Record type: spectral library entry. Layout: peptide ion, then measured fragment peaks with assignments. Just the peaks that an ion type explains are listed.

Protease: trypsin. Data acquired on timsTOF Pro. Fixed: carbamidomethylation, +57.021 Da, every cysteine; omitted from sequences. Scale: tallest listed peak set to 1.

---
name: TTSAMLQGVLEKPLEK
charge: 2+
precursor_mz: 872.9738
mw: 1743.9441
data:
  316.166: 0.170  # internal AML
  474.190: 0.167  # b(5)-H2O
  486.288: 1.000  # y(4)
  587.282: 0.225  # b(6)-H2O
  605.295: 0.342  # b(6)
  614.382: 0.300  # y(5)
  692.888: 0.174  # y(12)²⁺
  715.333: 0.476  # b(7)-H2O
  728.401: 0.146  # y(13)²⁺
  743.428: 0.621  # y(6)
  771.934: 0.159  # y(14)²⁺
  790.360: 0.179  # b(8)
  856.509: 0.647  # y(7)
  864.471: 0.550  # precursor-NH3²⁺
  889.440: 0.251  # b(9)
  1012.591: 0.723  # y(9)
  1140.660: 0.590  # y(10)
  1253.734: 0.454  # y(11)
Probability: 99%

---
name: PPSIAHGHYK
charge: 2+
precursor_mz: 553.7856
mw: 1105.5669
data:
  358.145: 0.733  # internal GHY
  399.201: 0.490  # b(8)²⁺
  466.261: 0.560  # b(5)
  505.257: 0.598  # y(9)²⁺
  506.269: 0.516  # internal PSIAH
  545.279: 0.394  # precursor-NH3²⁺
  641.313: 1.000  # y(5)
  712.343: 0.914  # y(6)
  797.399: 0.500  # b(8)
  912.453: 0.309  # y(8)
  991.508: 0.450  # y(9)-H2O
  1009.506: 0.741  # y(9)
Probability: 99%